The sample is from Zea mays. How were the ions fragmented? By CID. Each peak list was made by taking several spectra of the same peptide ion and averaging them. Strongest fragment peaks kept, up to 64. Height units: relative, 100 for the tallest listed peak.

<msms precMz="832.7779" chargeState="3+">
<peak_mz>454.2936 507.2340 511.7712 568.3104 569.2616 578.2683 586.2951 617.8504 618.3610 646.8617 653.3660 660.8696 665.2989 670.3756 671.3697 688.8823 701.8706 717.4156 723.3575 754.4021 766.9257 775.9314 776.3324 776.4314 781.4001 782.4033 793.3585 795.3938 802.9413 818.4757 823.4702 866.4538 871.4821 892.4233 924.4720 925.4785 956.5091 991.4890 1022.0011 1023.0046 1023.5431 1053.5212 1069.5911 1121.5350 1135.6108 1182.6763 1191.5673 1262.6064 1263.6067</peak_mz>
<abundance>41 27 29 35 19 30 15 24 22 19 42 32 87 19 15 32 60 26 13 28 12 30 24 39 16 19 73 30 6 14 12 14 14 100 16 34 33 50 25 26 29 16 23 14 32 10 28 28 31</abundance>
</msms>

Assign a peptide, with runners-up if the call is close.
* LVQLPEDAGVLVAAEVVQSAGSESK (99%)

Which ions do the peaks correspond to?
507.2340: y5 | 578.2683: y6 | 665.2989: y7 | 793.3585: y8 | 892.4233: y9 | 991.4890: y10 | 1191.5673: y12 | 1262.6064: y13 | 1022.0011: y21^2 | 454.2936: b4 | 866.4538: b8 | 1135.6108: b11 | 776.3324: y8-NH3 | 1263.6067: y13 13C

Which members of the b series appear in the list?
b4, b8 and b11.